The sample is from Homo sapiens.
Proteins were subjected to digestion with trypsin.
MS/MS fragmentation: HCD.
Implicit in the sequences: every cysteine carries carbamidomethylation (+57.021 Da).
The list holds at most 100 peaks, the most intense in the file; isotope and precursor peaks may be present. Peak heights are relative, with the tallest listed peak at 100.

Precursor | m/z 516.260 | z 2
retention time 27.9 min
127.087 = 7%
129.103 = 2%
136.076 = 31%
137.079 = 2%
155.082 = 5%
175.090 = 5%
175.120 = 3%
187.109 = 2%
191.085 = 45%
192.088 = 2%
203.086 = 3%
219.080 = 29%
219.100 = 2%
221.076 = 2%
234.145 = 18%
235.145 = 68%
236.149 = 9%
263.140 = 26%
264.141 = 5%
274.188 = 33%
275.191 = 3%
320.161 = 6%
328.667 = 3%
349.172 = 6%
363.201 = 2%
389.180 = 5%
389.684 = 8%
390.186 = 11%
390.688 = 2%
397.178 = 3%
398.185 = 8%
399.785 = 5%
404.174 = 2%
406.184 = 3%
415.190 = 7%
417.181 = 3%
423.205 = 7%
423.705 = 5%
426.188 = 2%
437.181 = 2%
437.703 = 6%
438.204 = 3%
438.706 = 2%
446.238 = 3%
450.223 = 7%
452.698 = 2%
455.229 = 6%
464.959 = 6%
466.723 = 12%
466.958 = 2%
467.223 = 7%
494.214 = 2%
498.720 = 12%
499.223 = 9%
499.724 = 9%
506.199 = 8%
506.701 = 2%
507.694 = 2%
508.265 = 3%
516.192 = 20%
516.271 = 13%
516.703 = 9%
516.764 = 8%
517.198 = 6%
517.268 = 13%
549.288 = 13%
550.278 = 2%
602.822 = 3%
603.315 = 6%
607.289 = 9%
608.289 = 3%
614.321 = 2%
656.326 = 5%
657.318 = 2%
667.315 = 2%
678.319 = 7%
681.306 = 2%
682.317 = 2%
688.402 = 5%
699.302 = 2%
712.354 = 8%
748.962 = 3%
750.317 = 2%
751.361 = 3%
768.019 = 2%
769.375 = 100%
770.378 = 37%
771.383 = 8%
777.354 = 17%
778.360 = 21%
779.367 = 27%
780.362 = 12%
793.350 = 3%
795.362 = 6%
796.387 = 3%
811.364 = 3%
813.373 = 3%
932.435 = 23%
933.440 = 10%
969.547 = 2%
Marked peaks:
129.103 y1-H2O
136.076 imm(Y)
137.079 imm(Y) M+1
234.145 y2
235.145 a2
236.149 a2 M+1
263.140 b2
264.141 b2 M+1
320.161 b3
349.172 y3
450.223 y4
466.723 y8²⁺
467.223 y8²⁺ M+1
549.288 y5
712.354 y6
751.361 y7-H2O
769.375 y7
770.378 y7 M+1
771.383 y7 M+2
932.435 y8
933.440 y8 M+1
Call: VYGYVTN(deam)SK
How sure: probable
Mods: deamidation on N7
Formula: C47H70N10O16
Calculated mass: 1030.4971 Da
Intensity explained: 44%
Bonds covered: 7 of 8